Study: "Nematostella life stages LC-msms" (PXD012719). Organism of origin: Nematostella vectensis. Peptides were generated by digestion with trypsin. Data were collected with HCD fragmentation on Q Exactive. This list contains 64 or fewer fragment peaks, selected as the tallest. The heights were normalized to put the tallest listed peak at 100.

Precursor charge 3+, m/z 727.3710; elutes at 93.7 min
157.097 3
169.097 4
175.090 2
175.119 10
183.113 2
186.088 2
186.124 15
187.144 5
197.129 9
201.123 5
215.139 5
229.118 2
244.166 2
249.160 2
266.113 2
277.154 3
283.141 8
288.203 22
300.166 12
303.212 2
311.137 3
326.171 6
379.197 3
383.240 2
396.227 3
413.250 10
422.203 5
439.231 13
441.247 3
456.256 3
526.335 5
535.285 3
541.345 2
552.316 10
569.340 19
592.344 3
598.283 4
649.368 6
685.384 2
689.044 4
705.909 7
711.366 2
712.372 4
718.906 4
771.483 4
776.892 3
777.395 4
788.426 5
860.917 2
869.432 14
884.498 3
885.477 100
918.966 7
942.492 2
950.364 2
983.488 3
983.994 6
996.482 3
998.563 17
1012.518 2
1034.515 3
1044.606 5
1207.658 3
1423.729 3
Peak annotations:
175.12 → y1
303.21 → y2
771.48 → y6
1044.61 → y8
1207.66 → y9
1423.73 → y11
712.37 → y11^2+
776.89 → y12^2+
869.43 → y14^2+
918.97 → y15^2+
983.49 → y16^2+
215.14 → b2
860.92 → y14-NH3^2+
197.13 → b2-H2O
326.17 → b3-H2O
187.14 → a2
777.40 → y12^2+ isotope
983.99 → y16^2+ isotope
Peptide call: LTEVGQESEYC[Carbamidomethyl]INQLLKR
Chance of being right: 0.99
Modifications: carbamidomethylation on C11 | Formula: C93H154N26O32S | Precursor mass error: -1.4 ppm | Intensity explained: 22% | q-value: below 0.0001 | Protein: T-complex-associated testis-expressed protein 1 (NEMVEDRAFT_v1g163817, A7RXD7) | Protein's organism: Nematostella vectensis | Neutral mass: 2179.091 Da | Order not shown by the fragments: L1-T2, G5-Q6, S8-E9, C11-I12, N13-L16